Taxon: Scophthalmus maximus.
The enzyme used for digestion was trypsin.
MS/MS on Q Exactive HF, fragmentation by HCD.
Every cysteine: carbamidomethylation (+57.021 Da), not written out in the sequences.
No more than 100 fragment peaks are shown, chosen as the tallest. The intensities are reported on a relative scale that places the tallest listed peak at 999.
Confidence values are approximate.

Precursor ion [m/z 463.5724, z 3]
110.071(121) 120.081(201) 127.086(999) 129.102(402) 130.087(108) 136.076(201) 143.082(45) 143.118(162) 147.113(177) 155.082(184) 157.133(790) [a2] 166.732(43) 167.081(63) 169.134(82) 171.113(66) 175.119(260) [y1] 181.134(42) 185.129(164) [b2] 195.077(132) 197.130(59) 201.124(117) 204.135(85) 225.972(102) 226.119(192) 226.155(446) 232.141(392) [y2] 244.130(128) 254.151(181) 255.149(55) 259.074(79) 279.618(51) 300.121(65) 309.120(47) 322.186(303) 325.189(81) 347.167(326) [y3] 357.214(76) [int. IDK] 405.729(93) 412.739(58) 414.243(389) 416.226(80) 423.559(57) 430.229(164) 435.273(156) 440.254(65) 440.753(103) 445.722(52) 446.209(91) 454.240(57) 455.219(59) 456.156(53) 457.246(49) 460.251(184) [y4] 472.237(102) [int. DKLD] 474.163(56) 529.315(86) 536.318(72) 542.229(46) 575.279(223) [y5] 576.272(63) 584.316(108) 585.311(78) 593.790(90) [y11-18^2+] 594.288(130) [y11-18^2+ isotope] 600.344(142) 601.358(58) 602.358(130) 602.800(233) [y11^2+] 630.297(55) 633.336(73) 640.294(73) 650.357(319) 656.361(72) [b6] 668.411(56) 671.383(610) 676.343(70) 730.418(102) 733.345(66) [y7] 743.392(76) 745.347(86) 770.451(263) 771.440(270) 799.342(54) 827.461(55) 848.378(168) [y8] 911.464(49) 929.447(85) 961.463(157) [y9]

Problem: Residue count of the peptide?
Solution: 13 amino acid residues.

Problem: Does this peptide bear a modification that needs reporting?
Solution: Yes. Modification list: deamidation on N11.

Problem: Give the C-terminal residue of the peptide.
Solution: The residue is arginine (R).

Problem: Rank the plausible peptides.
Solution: AIDKLDGTDIN[+0.9840]GR (secure)

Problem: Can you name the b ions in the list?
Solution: b2 and b6.